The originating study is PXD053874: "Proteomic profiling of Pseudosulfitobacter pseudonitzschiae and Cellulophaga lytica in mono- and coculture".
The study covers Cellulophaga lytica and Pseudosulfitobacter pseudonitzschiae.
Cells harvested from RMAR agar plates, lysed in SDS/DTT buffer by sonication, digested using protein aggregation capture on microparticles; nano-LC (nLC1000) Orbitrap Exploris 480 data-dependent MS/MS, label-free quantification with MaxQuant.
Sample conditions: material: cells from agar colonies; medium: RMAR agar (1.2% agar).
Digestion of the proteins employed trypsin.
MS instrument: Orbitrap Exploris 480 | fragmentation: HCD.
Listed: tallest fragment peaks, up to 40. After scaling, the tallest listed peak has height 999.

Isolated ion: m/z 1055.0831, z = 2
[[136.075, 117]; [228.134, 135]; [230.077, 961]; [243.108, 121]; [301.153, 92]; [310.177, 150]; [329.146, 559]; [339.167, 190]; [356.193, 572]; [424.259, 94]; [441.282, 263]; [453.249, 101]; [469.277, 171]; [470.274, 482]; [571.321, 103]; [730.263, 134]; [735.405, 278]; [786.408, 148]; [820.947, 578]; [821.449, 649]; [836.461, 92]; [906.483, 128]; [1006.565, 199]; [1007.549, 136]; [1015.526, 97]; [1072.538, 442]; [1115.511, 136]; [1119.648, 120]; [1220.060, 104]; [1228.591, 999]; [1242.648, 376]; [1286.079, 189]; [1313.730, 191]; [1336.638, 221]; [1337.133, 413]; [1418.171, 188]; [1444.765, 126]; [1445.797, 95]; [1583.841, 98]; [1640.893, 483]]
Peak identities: 136.075 imm(Y); 228.134 b2; 243.108 internal-NAG; 310.177 y2; 339.167 b4-NH3; 356.193 b4; 441.282 a5; 469.277 b5; 735.405 y6; 820.947 y15++; 821.449 y15++ M+1; 836.461 y7; 1006.565 y9; 1119.648 y10; 1313.730 y12; 1444.765 y13; 1640.893 y15
Call: LNAGIPVMGHLGLTPQSIYK
Estimated probability: 0.99
Next best: none in contention
PTMs: none
Formula: C96H157N25O26S
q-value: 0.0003
Protein match: 3-methyl-2-oxobutanoate hydroxymethyltransferase (panB, F0RAC9)
Protein positions: 136-155
Protein's organism: Cellulophaga lytica
Neutral mass: 2108.152 Da
Specificity: one end was not made by the enzyme
Residues the ladder does not order: L1-N2, A3-G4, P6-V7, G9-H10, G12-L13, P15-I18, Y19-K20